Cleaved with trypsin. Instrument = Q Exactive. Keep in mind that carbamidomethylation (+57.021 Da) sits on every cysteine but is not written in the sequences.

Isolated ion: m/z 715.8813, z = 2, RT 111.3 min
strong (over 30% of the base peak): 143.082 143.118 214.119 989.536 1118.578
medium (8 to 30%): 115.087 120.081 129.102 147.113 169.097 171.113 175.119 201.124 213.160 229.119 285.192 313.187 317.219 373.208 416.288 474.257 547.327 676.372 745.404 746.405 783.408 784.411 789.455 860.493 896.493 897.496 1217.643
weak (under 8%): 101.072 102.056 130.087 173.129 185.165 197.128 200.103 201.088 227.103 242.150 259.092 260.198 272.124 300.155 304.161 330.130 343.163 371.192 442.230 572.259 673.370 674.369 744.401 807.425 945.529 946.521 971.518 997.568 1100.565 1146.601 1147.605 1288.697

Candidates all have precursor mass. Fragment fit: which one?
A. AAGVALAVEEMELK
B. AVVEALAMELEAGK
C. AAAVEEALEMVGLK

C (AAAVEEALEMVGLK). The b and y ions that match come to 5 for A, 2 for B and 15 for C.

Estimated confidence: high, 99%
Assignments: y1 147.113, y2 260.198, y3 317.219, y4 416.288, y5 547.327, y6 676.372, y7 789.455, y8 860.493, y9 989.536, y10 1118.578, y11 1217.643, b2 143.082, b3 214.119, b4 313.187, b5 442.230, y1-H2O 129.102, y1-NH3 130.087, y9-H2O 971.518, y10-H2O 1100.565, a2 115.087, a4 285.192, internal-AV-CO 143.118, internal-AV 171.113, internal-EA 201.088, internal-VE-CO 201.124, internal-VE 229.119, internal-AAV 242.150, internal-EE 259.092, internal-AVE 300.155, internal-EEA 330.130, internal-AAVE 371.192, immonium E 102.056